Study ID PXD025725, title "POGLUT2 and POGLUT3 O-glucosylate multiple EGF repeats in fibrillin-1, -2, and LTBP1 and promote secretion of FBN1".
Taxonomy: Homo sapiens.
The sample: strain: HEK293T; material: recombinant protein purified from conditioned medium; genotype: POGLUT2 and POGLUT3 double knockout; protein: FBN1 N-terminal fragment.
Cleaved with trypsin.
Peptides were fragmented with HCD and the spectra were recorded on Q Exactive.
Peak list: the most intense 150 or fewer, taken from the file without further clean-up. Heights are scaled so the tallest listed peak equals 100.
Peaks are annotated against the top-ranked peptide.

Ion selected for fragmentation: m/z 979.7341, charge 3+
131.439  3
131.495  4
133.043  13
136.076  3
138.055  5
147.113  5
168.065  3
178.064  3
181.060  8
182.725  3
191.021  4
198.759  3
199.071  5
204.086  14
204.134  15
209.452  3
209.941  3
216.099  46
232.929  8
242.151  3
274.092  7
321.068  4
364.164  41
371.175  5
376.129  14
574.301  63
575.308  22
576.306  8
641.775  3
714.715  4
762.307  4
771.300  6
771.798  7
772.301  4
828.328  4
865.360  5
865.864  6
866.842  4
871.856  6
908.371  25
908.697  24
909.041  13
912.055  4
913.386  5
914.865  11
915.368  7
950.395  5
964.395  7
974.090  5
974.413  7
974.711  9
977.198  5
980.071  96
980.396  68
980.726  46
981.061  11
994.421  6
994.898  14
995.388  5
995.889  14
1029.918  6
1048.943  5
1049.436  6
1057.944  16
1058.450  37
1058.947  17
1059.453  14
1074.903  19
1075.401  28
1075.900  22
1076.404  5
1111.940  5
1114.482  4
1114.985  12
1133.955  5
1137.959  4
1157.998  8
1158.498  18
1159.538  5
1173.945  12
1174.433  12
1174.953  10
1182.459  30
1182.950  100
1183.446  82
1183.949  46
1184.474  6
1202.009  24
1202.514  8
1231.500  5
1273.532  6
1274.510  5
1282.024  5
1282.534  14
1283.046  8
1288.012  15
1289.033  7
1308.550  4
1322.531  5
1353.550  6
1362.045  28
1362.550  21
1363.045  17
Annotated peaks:
- 147.113: y1+
- 204.134: y2+
- 364.164: y3+
- 574.301: y5+
- 865.360: y15++
- 1057.944: y19++
- 1114.482: y20++
- 1157.998: y21++
- 216.099: b2+
- 376.129: b3+
- 828.328: y14-NH3++
- 1048.943: y19-H2O++
- 199.071: b2-NH3+
- 242.151: internal-LGA
- 371.175: internal-PIC[Carbamidomethyl]
- 133.043: C(cam) immonium
- 575.308: y5+ isotope
- 865.864: y15++ isotope
- 1049.436: y19-H2O++ isotope
- 1058.450: y19++ isotope
- 1058.947: y19++ 2nd isotope
- 1059.453: y19++ 3rd isotope
- 1158.498: y21++ isotope
Candidate: SQC[Carbamidomethyl]C[Carbamidomethyl]SSLGAAWGSPC[Carbamidomethyl]TLC[Carbamidomethyl]QVDPIC[Carbamidomethyl]GK, carrying a calcium ion in place of two protons (+37.947 Da) at an undetermined site
Match confidence: weak, 40%
Measured neutral mass: 2936.180 Da